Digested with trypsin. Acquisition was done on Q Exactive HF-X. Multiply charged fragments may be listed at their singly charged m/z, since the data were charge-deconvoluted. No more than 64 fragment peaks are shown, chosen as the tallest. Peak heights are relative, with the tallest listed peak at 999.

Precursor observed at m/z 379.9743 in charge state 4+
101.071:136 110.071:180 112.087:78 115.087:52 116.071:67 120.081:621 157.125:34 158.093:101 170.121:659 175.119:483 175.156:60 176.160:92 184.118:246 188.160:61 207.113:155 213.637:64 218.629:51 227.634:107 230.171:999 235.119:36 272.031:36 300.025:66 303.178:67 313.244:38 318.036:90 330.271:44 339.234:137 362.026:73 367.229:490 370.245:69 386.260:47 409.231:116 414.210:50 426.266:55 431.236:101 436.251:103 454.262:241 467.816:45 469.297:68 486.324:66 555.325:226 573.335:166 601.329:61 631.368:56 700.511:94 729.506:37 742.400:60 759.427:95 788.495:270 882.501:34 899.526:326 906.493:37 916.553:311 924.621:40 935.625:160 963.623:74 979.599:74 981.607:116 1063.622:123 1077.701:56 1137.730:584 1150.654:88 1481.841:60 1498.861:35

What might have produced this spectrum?
* (tmt)-HSFQK(tmt)QQR: 99%

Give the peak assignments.
imm Q 101.07
imm H 110.07
imm R-NH3 112.09
imm F 120.08
y1-NH3 158.09
y1 175.12
b1++ 184.12
b2-H2O++ 218.63
b2++ 227.63
tag ion 230.17
y2 303.18
a1 339.23
b1 367.23
y3-NH3 414.21
a2 426.27
y3 431.24
b2-H2O 436.25
b2 454.26
internal-QK(tmt) 486.32
a3 573.34
b3 601.33
y4 788.50
y5-NH3 899.53
y5 916.55
y6 1063.62
y7 1150.65

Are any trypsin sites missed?
Cleavage was missed after K5, for a total of 1.